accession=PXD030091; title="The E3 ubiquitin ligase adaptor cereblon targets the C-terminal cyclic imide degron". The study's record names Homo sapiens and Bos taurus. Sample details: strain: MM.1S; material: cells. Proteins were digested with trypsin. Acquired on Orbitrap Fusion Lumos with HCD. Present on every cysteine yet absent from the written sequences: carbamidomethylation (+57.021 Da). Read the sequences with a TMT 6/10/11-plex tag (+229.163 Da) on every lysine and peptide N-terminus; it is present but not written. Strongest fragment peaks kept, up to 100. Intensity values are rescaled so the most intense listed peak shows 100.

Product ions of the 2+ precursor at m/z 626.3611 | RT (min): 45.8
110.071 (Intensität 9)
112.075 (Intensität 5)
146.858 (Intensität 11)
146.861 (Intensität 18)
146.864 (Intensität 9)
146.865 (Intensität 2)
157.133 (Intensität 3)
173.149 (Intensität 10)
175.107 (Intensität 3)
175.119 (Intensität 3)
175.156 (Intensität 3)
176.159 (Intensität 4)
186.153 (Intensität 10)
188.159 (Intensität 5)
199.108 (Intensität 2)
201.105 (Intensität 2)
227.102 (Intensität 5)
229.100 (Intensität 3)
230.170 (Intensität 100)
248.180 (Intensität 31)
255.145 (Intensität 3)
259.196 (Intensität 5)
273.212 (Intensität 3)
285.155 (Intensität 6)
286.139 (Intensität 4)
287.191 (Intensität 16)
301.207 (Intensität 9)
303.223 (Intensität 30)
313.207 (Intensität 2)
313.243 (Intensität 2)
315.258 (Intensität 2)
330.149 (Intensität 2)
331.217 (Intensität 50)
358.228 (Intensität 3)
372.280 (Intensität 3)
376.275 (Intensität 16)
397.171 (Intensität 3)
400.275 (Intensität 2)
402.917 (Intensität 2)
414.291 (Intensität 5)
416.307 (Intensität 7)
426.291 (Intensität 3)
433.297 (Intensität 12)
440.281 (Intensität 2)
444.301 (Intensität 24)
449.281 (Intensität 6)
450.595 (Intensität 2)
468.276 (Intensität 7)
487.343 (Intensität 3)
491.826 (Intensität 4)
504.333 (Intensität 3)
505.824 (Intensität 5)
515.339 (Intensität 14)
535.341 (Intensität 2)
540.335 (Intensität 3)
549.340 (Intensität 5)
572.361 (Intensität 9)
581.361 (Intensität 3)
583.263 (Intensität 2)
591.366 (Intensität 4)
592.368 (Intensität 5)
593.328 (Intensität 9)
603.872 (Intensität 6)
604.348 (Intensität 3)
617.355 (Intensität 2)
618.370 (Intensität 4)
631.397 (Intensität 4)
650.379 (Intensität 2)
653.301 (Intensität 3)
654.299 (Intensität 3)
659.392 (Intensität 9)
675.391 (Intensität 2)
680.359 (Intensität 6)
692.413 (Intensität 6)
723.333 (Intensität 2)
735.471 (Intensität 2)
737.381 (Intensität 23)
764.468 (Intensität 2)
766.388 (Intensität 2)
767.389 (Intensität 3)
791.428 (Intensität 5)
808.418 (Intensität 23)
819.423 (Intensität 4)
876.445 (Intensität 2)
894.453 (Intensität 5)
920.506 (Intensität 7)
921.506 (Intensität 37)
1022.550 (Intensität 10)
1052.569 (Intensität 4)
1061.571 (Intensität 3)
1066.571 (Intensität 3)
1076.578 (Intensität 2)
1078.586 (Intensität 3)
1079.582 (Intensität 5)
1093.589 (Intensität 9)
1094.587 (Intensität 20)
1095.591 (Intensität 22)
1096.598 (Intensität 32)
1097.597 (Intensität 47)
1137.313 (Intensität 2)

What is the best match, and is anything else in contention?
TLAGSCGK
Estimated confidence: confident
Alternatives: -

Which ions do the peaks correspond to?
y1+ = 376.28, y2+ = 433.30, y3+ = 593.33, y4+ = 680.36, y5+ = 737.38, y6+ = 808.42, y7+ = 921.51, b1+ = 331.22, b2+ = 444.30, b3+ = 515.34, b4+ = 572.36, b5+ = 659.39, b6+ = 819.42, b7+ = 876.45, b2-H2O+ = 426.29, a1+ = 303.22, a2+ = 416.31, a3+ = 487.34, a5+ = 631.40, a6+ = 791.43, precursor-H2O++ = 617.36, cleaved tag = 230.17

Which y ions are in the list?
y1, y2, y3, y4, y5, y6 and y7.

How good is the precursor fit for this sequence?
The calculated m/z comes out at 626.3602, for an error of +1.4 ppm.

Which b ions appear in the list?
b1, b2, b3, b4, b5, b6 and b7.

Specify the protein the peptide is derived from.
Chromatin assembly factor 1 subunit A (CHAF1A, Q13111, Homo sapiens), residues 460 to 467 (other genes whose proteins hold it: 1).